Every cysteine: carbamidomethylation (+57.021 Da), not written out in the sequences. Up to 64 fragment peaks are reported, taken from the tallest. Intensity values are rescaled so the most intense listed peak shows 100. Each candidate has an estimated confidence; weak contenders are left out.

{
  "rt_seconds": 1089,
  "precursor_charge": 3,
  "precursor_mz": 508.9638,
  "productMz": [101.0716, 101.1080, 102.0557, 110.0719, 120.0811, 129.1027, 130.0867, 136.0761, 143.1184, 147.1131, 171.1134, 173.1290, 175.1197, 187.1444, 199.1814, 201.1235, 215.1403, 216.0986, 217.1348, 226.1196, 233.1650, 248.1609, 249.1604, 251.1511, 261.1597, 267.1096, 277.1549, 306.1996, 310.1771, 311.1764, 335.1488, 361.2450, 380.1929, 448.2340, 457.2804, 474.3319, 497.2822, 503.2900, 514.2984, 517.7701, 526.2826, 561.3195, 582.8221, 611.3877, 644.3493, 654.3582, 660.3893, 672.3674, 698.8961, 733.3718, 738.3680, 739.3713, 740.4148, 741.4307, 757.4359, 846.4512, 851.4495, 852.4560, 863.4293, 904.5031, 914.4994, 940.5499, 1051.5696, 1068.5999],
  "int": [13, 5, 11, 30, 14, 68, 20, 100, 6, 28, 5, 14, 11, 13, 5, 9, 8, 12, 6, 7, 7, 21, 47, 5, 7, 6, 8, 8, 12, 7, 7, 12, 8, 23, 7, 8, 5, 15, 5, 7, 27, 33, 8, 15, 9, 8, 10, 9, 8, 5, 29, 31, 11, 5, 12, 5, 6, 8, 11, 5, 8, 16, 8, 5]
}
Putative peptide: KNTLQSLEHIITK
Est. probability: 99%
Chemical formula: C67H117N19O21
Monoisotopic mass: 1523.8671 Da
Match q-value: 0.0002
From protein: Plasmodium RESA N-terminal domain-containing protein (PF3D7_1102500, Q8IIX5)
Residues whose order the peaks leave open: N2-L4, L7-E8
Annotation: {"y(1)": 147.1131, "y(2)": 248.1609, "y(3)": 361.2450, "y(4)": 474.3319, "y(5)": 611.3877, "y(5)(2+)": 306.1996, "y(8)": 940.5499, "y(9)": 1068.5999, "y(12)(2+)": 698.8961, "b(4)": 457.2804, "b(6)": 672.3674, "b(8)": 914.4994, "b(9)": 1051.5696, "b(9)(2+)": 526.2826, "b(10)(2+)": 582.8221, "y(1)-18": 129.1027, "y(1)-17": 130.0867, "b(2)-17": 226.1196, "b(6)-18": 654.3582, "b(9)-17(2+)": 517.7701, "a(1)": 101.1080, "prec-17(3+)": 503.2900, "internal LEH": 380.1929, "imm(Q)": 101.0716, "imm(E)": 102.0557, "imm(H)": 110.0719}

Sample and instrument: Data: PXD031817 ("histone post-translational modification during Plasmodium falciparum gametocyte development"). organism=Plasmodium falciparum 3D7. Sample conditions: strain: 3D7; material: gametocytes; extract: acid-extracted histones, in-gel digest. Cleavage enzyme: trypsin. Instrument | Q Exactive Plus.